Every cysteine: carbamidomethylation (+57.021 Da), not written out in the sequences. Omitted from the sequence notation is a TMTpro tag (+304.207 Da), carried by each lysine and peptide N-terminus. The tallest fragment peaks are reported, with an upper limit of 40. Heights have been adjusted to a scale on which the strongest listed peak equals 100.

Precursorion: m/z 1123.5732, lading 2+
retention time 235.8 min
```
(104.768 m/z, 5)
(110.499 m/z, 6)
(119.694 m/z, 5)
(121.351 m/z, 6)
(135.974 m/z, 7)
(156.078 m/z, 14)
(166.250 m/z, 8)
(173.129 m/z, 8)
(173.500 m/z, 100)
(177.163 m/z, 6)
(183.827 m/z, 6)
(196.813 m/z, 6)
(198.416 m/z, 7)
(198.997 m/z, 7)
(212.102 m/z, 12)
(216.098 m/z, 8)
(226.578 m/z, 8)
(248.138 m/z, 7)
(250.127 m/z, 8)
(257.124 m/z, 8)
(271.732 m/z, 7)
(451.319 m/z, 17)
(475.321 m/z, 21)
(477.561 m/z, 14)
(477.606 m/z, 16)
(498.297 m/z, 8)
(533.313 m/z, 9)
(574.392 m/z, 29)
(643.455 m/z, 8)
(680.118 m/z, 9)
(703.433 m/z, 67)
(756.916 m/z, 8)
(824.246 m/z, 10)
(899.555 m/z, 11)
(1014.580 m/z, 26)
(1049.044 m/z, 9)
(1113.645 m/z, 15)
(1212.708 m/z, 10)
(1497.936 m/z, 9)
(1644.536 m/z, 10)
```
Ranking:
1. GLVEPVDVVDNADGTQTVN, 0.90
Modifications: only the fixed ones
Molecular formula: C89[13C]7H157N23[15N]2O36
Precursor error: -3.6 ppm
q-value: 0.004
Precursor neutral mass: 2245.132 Da
Stretches of unproven order: G1-L2, P5-V6, D10-N19
Peaks accounted for: 475.321: b2 | 574.392: b3 | 703.433: b4 | 899.555: b6 | 1014.580: b7 | 1113.645: b8 | 1212.708: b9

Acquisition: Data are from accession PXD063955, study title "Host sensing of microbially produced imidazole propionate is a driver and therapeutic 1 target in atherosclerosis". Source species: Mus musculus. Proteins were digested with trypsin. MS instrument: Orbitrap Fusion | fragmentation: HCD.